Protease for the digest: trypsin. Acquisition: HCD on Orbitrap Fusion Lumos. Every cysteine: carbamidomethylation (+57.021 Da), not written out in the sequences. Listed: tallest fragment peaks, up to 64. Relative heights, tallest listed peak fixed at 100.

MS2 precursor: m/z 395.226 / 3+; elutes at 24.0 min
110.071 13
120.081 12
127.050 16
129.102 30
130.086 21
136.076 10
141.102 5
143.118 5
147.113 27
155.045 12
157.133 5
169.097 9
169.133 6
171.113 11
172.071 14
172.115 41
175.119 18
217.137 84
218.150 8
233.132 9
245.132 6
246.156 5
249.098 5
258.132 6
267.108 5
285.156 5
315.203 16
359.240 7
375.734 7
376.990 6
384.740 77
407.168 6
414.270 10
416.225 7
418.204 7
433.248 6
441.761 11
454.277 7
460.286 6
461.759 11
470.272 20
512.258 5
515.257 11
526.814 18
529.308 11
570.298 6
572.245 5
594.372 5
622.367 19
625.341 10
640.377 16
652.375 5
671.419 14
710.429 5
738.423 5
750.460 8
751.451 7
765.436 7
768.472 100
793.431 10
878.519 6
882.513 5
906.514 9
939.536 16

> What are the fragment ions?
y(1) = 147.113, y(2) = 218.150, y(3) = 315.203, y(6) = 671.419, y(7) = 768.472, y(7)^2+ = 384.740, y(8) = 882.513, y(8)^2+ = 441.761, y(9) = 939.536, y(9)^2+ = 470.272, y(10)^2+ = 526.814, b(2) = 245.132, y(1)-H2O = 129.102, y(1)-NH3 = 130.086, y(7)-H2O = 750.460, y(7)-NH3 = 751.451, y(7)-H2O^2+ = 375.734, y(8)-NH3^2+ = 433.248, y(9)-NH3^2+ = 461.759, a(2) = 217.137, PA-CO internal = 141.102, LG-CO internal = 143.118, PA internal = 169.097, LG internal = 171.113, GN internal = 172.071, LGN internal = 285.156, PSRL internal = 454.277, PSRLPA internal = 622.367

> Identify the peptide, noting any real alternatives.
MLGNPSRLPAK
Estimated confidence: almost certain, 99%
Could also be: none

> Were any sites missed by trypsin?
1, C-terminal to R7.